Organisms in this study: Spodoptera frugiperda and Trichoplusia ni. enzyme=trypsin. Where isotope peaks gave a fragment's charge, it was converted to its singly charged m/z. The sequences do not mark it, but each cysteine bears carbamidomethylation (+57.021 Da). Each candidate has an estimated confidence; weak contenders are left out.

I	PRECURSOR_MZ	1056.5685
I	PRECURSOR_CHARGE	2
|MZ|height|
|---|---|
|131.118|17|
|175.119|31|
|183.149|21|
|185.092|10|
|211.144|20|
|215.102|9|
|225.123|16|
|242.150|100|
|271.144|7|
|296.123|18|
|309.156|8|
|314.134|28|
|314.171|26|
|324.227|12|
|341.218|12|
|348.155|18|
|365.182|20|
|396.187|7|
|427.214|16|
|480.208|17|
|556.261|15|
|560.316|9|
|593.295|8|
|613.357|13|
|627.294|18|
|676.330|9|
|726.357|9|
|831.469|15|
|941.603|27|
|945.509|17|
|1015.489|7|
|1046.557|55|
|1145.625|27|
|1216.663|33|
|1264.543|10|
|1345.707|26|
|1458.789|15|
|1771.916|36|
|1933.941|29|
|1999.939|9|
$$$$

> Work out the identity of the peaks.
y1 +R at 175.119, y5 at 560.316, y8 +GTL at 831.469, y9 +N at 945.509, y10 +T at 1046.557, y11 +V at 1145.625, y12 +A at 1216.663, y13 +E at 1345.707, y14 +L at 1458.789, y17 +PSE at 1771.916, b2 +LQ at 242.150, b3 +V at 341.218, b2-17 at 225.123, internal PS at 185.092, internal PSE-18 at 296.123, internal PSE at 314.134, internal LEA at 314.171, internal PSEL at 427.214, internal PSELE at 556.261, internal PSELEA at 627.294

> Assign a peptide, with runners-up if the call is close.
LQVPSELEAVTNGTLANTVR
P(correct): 99%

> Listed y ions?
y1, y5, y8, y9, y10, y11, y12, y13, y14 and y17.

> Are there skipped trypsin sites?
There are none.